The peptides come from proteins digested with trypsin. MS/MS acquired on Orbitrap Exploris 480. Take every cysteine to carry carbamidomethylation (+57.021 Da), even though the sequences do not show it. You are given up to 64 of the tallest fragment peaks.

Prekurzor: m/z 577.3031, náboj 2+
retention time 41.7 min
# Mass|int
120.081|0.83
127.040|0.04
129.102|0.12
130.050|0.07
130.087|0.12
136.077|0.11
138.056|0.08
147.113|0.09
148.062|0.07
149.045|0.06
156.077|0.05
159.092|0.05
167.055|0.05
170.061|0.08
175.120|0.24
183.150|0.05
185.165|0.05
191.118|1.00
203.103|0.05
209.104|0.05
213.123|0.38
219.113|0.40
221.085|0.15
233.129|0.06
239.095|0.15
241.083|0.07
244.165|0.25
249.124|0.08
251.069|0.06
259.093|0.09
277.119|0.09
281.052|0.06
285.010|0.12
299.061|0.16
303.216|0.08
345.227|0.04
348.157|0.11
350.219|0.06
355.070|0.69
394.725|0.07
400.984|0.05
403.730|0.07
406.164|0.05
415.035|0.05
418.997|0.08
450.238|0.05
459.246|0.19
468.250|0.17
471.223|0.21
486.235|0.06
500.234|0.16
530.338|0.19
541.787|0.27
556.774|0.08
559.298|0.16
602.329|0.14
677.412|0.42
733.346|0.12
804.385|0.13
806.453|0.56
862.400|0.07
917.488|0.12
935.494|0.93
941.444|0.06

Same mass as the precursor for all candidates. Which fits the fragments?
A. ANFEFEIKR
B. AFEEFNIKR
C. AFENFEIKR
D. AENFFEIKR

Answer: B
Matches (b and y ions) = 3 for A, 11 for B, 9 for C and 3 for D.

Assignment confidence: 99%
Marked peaks: imm. F 120.08, y1 175.12, a2 191.12, b2 219.11, internal EE-18 241.08, internal FE-28 249.12, internal EE 259.09, internal FE 277.12, y2 303.22, b3 348.16, y6-18^2 394.73, y6^2 403.73, internal FEE 406.16, y7-18^2 459.25, y7^2 468.25, y4 530.34, y8^2 541.79, y5 677.41, y6 806.45, y7-18 917.49, y7 935.49